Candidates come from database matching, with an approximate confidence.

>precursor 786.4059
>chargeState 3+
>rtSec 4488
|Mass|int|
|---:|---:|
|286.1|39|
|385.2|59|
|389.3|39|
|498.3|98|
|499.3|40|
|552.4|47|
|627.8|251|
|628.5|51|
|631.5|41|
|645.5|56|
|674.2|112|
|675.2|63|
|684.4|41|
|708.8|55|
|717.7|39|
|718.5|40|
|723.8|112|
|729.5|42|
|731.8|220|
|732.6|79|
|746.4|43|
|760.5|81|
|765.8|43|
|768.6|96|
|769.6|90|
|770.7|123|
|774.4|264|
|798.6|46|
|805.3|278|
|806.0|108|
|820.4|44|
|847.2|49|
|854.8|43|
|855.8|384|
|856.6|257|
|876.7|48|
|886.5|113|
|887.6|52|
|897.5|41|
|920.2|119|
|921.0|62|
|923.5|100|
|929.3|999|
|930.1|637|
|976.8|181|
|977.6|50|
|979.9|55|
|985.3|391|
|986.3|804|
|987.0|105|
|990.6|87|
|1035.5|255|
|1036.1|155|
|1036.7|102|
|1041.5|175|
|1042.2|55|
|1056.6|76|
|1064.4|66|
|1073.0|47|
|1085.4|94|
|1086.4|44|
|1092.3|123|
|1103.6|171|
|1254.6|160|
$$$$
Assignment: VIGEFTATGNLPSFYEELITR, near certain, 99%
Modifications: none; Neutral mass: 2356.196 Da; Residues whose order the peaks leave open: V1-I2, G3-E4, F5-T6, T8-N10, P12-F14, E17-L18
Ion assignments: 389.3 [y3], 552.4 [b11^2+], 627.8 [y10^2+], 631.5 [y5], 684.4 [y11^2+], 708.8 [b14-H2O^2+], 760.5 [y6], 820.4 [y14^2+], 855.8 [y15^2+], 897.5 [y16-H2O^2+], 923.5 [y7], 979.9 [y17^2+], 985.3 [b18^2+], 990.6 [b10], 1041.5 [b19^2+], 1073.0 [y19^2+], 1092.3 [b20^2+], 1103.6 [b11], 1254.6 [y10]

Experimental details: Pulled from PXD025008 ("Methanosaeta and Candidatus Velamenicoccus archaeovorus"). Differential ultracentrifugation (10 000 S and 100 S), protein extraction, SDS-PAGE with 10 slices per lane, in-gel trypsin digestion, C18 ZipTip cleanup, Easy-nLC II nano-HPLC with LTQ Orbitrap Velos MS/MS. Experimental condition: run type: fraction series; organism: Methanosaeta and Candidatus Velamenicoccus archaeovorus (enrichment culture); material: cells; medium: methanogenic medium with limonene as carbon source; fraction: gel slice 01. Digestion protease: trypsin. Setup: LTQ Orbitrap Velos, CID. Fragment masses are of low resolution, good to about 0.5 m/z.